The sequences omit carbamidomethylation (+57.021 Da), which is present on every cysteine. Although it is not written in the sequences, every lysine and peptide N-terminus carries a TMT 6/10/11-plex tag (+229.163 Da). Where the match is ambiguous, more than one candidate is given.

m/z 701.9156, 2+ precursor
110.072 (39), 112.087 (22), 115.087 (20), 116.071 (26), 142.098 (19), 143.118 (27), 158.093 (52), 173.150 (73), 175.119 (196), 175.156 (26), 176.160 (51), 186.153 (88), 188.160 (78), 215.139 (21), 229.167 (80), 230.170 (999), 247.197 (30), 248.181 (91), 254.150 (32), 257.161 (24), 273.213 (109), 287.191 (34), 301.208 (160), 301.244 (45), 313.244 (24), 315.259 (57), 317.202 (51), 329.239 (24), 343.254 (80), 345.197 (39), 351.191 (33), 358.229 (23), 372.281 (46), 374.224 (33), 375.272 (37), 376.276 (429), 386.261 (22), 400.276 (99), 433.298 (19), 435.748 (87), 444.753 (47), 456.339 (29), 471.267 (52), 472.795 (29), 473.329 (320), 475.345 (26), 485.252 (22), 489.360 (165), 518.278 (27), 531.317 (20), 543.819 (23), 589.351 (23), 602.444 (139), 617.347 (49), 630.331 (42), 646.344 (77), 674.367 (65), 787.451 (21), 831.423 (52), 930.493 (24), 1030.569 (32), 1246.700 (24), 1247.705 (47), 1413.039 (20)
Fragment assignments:
ion	m/z
imm. R-NH3	112.087
y1-NH3	158.093
y1	175.119
intact tag	230.170
y2-NH3	257.161
b1	287.191
b2	374.224
b4	518.278
a5	589.351
b5	617.347
b6	674.367
b7	787.451
b10	1030.569
Assignment: GSSGVGLTAAVVR
Match probability: 0.90
Modifications: only the fixed ones; Backbone bonds with an ion: 8 of 12; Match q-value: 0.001; Precursor neutral mass: 1401.817 Da

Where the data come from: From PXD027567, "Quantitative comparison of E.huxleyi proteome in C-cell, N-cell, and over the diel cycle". This sample is of Emiliania huxleyi origin. enzyme=trypsin. Instrument used: Q Exactive HF. Fragmentation used: HCD.